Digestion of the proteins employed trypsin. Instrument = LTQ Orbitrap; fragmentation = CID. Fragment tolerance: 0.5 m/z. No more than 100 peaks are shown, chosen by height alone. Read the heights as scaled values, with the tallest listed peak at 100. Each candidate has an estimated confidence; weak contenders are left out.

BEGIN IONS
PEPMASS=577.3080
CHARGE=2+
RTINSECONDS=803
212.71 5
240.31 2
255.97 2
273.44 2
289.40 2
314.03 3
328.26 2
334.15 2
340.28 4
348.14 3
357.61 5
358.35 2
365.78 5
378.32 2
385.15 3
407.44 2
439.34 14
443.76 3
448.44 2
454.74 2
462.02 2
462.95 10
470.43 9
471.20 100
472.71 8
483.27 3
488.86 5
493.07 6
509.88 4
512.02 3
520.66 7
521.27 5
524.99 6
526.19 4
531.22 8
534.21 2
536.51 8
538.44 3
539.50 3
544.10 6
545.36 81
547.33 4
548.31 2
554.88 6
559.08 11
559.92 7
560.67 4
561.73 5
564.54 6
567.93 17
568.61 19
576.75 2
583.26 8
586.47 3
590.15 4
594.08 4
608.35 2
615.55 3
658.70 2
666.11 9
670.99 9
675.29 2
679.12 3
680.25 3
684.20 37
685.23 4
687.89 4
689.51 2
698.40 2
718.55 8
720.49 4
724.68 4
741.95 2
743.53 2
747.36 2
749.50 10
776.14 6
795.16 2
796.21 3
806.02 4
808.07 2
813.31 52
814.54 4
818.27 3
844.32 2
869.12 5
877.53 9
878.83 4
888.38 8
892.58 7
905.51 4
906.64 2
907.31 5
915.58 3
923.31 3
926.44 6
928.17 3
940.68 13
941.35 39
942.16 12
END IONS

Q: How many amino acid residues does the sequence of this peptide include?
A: Peptide length = 9 residues.

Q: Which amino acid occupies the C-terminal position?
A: Arginine, symbol R.

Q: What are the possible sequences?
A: IVKETM[Oxidation]FNR
Est. probability: 99%

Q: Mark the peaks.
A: y4 = 583.26, y5 = 684.20, y6 = 813.31, y7 = 941.35, y7^2 = 471.20, b4 = 470.43, b6 = 718.55, precursor-H2O^2 = 568.61, y5 isotope = 685.23, y7 isotope = 942.16

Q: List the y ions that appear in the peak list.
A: y4, y5, y6 and y7.

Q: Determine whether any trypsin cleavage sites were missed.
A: Yes, 1; the enzyme did not cut after K3.